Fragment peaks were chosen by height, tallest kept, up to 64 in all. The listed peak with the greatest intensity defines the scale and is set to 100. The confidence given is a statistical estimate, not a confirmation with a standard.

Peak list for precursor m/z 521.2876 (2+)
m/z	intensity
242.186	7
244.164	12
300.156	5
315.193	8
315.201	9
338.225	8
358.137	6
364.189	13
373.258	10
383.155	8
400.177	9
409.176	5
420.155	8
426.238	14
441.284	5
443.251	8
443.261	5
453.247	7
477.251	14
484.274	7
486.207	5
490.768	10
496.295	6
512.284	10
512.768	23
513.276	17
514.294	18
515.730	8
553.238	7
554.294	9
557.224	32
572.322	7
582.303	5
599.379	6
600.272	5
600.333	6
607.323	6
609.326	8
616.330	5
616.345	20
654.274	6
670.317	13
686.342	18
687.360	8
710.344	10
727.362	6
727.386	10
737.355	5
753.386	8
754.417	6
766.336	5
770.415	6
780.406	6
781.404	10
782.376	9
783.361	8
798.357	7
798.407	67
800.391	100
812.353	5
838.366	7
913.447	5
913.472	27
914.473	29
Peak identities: 800.39: y7, 798.41: b7, 914.47: y8 iso1, 913.47: y8, 512.77: p-NH3++, 514.29: y5, 686.34: y6, 426.24: y4-NH3, 364.19: b6++, 244.16: y2, 512.28: p-H2O++, 710.34: b6-NH3, 782.38: y7-H2O, 315.20: y3, 783.36: y7-NH3, 242.19: b2, 780.41: b7-H2O, 727.36: b6, 770.42: a7, 300.16: b5++, 443.26: y4
ID: KLND[+57.0215]AQAPK
Posterior probability: 90%
Chemical formula: C44H76N14O15 | Mass error: -0.8 ppm | Matched intensity: 53% | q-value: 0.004 | Protein's organism: Staphylococcus aureus | Stretches of unproven order: P8-K9

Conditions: Taxon: Homo sapiens. Conditions of this sample: strain: NCI-H295R; treatment: anti-Golm1 (GP73) antibody pull-down; extract: immunoprecipitation. The proteins were cleaved with trypsin. Analysis was carried out on Bruker Daltonics timsTOF series.